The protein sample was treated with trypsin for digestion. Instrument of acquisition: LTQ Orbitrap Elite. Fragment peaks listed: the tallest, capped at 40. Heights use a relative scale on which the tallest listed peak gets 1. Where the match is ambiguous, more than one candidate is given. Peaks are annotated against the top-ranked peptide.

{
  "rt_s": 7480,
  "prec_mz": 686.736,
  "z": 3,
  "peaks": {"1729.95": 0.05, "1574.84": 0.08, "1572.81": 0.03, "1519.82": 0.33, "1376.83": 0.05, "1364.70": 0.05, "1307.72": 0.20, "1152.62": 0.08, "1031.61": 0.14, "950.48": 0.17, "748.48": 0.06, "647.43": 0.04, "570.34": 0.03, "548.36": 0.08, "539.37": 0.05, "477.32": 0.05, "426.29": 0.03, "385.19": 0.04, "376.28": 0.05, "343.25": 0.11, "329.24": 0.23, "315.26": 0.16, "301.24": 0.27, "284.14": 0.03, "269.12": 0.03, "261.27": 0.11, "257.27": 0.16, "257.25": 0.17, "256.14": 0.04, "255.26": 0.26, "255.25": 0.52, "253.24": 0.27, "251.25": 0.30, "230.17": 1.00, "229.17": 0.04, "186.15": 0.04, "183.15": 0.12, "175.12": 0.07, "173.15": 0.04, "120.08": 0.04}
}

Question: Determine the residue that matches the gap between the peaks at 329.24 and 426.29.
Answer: The gap is 97.05, which matches proline (P), residue mass 97.05.

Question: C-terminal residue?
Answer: Arginine, symbol R.

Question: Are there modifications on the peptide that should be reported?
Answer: Yes. On the peptide: a TMT 6/10/11-plex tag on the N-terminus and a TMT 6/10/11-plex tag on K6.

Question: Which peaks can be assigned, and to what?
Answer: y1 (175.12), y8 (950.48), y11 (1519.82), y13 (1729.95), b1 (329.24), b2 (426.29), b3 (539.37), b9 (1376.83), a1 (301.24), int. PGN (269.12), int. PDK[TMT6plex] (570.34), immonium F (120.08), intact tag (230.17)

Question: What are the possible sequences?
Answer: [TMT6plex]-VPIPDK[TMT6plex]PGNFVNFR (confidence 99%)

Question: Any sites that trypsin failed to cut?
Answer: The peptide contains none.

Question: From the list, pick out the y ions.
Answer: y1, y8, y11 and y13.

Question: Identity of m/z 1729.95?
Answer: Ion y13 is the peak at m/z 1729.95: the last 13 residues (PIPDKPGNFVNFR), charge 1+.

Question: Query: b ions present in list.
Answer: b1, b2, b3 and b9.